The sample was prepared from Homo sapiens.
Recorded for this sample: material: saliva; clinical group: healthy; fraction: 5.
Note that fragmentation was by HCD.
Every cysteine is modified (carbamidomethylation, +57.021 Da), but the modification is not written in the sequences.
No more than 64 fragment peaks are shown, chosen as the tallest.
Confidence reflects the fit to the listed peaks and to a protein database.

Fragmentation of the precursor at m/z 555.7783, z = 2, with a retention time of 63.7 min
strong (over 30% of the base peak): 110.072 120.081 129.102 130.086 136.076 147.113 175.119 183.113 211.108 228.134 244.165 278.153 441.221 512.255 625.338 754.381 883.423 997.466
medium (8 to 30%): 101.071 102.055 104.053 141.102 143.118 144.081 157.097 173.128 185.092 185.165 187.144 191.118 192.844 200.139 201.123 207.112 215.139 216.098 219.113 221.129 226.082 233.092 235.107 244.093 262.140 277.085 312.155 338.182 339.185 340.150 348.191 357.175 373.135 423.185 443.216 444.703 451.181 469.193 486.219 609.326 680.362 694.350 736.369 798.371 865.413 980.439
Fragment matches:
136.08	immonium Y
883.42	y7
997.47	y8
129.10	y1-H2O
147.11	y1
228.13	b2
625.34	y5
512.26	y4
278.15	y2
441.22	y3
754.38	y6
211.11	b2-NH3
130.09	y1-NH3
200.14	a2
980.44	y8-NH3
244.09	int. NE
102.06	immonium E
469.19	b4-NH3
340.15	b3-NH3
865.41	y7-H2O
443.22	int. EELA
373.14	int. NEE
348.19	int. LAY
357.18	b3
216.10	int. NE-CO
207.11	int. AY-CO
235.11	int. AY
736.37	y6-H2O
486.22	b4
226.08	int. NE-H2O
104.05	immonium M
Best match: LNEELAYMK
Estimated confidence: 99%
Precursor mass error: -0.6 ppm
Cleavages seen: 8 of 8
Neutral mass: 1109.542 Da
Stretches of unproven order: none